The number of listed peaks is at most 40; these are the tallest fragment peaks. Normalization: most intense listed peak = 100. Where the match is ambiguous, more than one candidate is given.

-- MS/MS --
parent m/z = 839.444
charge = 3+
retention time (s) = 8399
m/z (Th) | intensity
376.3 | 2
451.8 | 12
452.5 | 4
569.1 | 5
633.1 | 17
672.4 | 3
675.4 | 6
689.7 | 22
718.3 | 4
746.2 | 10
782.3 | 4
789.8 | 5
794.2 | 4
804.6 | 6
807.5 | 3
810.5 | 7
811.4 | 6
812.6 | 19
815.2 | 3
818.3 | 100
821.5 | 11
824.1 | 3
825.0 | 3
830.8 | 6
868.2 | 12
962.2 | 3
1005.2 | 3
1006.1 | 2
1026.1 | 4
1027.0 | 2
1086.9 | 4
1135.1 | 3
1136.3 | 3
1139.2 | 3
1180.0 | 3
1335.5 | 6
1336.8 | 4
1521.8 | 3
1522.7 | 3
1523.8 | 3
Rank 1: (+229.16)-IK(+229.16)SDYAQLLEDM(+15.99)QNAFR
Confidence: firm
PTMs: a TMT 6/10/11-plex tag on the N-terminus, a TMT 6/10/11-plex tag on K2 and oxidation on M12; Share of listed intensity explained: 28%; Bond coverage: 7 of 16; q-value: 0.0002; Protein: V-type proton ATPase catalytic subunit A (ATP6V1A, P38606); Position in protein: 597-613; Neutral mass: 2515.310 Da; Order not shown by the fragments: I1-D4, Y5-A6, M12-R17
Fragment assignments:
b4++	451.8
b6++	569.1
b7++	633.1
a2	672.4
b8++	689.7
b9++	746.2
y6	782.3
b10++	810.5
b11++	868.2

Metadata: Material from Homo sapiens was analysed. The study tests whether modulating Wnt signalling (WNT3A, WNT4, WNT5A, WNT5B, WNT5A plus WNT5B, or the tankyrase inhibitor G007-LK) helps hiPSC-derived stage 7 insulin-producing cells mature toward adult human islets. Cells from three hiPSC lines at stages S6, S7 day 7, S7 day 14 and Wnt-modulated S7 cells, together with pooled adult human islets, were compared by TMT 11-plex global proteomics. Each LC-MS run is one basic-pH fraction of a multiplexed pool, so each run holds all conditions. Sample conditions: run type: fraction series; material: hiPSC-derived pancreatic endocrine cells and adult pancreatic islets (mixed in TMT pool); extract: basic pH reversed-phase peptide fraction. Proteins were cut into peptides with trypsin. Spectra were acquired by CID fragmentation; the instrument was Orbitrap Fusion. The fragment scans are low resolution (about ±0.5 m/z).